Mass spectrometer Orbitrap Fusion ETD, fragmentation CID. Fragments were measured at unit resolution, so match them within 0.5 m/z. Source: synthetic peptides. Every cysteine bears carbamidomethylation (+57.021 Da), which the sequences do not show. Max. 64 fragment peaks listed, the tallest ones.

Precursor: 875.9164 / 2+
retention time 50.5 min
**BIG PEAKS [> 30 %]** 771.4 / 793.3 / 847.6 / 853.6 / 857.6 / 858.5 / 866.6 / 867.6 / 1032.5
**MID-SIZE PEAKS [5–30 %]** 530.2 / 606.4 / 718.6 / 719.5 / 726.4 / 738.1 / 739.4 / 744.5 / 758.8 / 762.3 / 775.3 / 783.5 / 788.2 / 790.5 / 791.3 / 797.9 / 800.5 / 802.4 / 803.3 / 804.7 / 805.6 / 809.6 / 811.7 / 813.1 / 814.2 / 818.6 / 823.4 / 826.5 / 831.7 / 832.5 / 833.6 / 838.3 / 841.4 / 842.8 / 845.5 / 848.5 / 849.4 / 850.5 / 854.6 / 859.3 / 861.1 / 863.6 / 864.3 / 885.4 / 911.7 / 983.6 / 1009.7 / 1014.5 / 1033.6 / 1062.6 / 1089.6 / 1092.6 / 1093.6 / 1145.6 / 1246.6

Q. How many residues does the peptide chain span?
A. 15 amino acid residues.

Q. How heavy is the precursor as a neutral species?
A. Neutral mass: 1749.818 Da; formula: (m/z − 1.00728) × 2.

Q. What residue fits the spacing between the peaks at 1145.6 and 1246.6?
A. The spacing of 101.0 matches threonine (T), whose residue mass is 101.0.

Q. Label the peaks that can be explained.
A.
530.2	y5
771.4	y7
885.4	y8
1032.5	y9
1145.6	y10
1246.6	y11
738.1	y13 2+
606.4	b5
719.5	b6
1093.6	b9
1014.5	y9-H2O
1033.6	y9 isotope

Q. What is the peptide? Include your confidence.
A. FEIDTLFNLQHTGSE
Conf.: near certain, 99%

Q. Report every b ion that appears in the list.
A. b5, b6 and b9.

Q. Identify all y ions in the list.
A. y5, y7, y8, y9, y10, y11 and y13.

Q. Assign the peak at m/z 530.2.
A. mz=530.2; ion=y5; description=the last 5 residues (HTGSE), charge 1+